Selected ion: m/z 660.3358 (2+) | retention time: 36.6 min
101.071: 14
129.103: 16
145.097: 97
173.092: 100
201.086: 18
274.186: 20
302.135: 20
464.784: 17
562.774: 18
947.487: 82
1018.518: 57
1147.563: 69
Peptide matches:
- TAEASCEQLIVR (probable)
PTMs: none; Calculated mass: 1318.6551 Da; Intensity explained: 90%; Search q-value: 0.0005; Observed mass: 1318.657 Da; Stretches of unproven order: T1-A2, S5-I10, V11-R12
Peak labels:
m/z 173.09: b2
m/z 145.10: a2
m/z 947.49: y8
m/z 1147.56: y10
m/z 1018.52: y9
m/z 274.19: y2
m/z 302.14: b3
m/z 201.09: int(AE)
m/z 101.07: imm Q

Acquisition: The sample is from Xenopus laevis. The study asks which phosphatase dephosphorylates Arpp19 at serine 109 to release Xenopus oocytes from prophase arrest in response to progesterone, and identifies PP2A-B55δ. Proteomic analysis by LC-MS/MS was used in support of this work. The digestion used trypsin. The mass spectrometer was Q Exactive Plus.